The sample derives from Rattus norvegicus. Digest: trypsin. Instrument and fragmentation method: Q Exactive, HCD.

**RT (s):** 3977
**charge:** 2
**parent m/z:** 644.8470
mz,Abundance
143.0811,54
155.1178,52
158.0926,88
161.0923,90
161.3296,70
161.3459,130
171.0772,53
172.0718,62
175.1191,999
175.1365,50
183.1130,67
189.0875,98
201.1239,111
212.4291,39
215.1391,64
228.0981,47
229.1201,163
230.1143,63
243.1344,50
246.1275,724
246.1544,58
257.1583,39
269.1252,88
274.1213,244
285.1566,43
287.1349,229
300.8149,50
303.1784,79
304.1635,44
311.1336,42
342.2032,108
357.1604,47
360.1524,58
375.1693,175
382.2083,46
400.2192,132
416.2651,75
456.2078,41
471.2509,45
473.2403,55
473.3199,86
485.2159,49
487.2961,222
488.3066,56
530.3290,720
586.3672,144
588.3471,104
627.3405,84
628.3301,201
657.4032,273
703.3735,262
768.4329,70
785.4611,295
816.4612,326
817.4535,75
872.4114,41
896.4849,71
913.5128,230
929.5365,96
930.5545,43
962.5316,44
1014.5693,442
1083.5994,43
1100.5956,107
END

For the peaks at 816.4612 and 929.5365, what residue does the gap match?
The interval measures 113.0753 and matches leucine or isoleucine (L/I), residue mass 113.0841.

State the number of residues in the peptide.
A total of 12 residues.

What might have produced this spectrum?
#1 STGNLLDDAVKR (99%)

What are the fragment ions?
m/z 175.1191: y1
m/z 473.3199: y4
m/z 588.3471: y5
m/z 703.3735: y6
m/z 816.4612: y7
m/z 929.5365: y8
m/z 1100.5956: y10
m/z 189.0875: b2
m/z 360.1524: b4
m/z 473.2403: b5
m/z 158.0926: y1-NH3
m/z 400.2192: y7-NH3++
m/z 171.0772: b2-H2O
m/z 228.0981: b3-H2O
m/z 456.2078: b5-NH3
m/z 161.0923: a2
m/z 285.1566: GNL internal
m/z 342.2032: LLD internal
Another precursor seems to contribute: C[Carbamidomethyl]LTQQAVALQR [z=2] - b2 274.1213, y2 303.1784, b3 375.1693, y3 416.2651, y4 487.2961, y5 586.3672, y6 657.4032, y7 785.4611, y9 1014.5693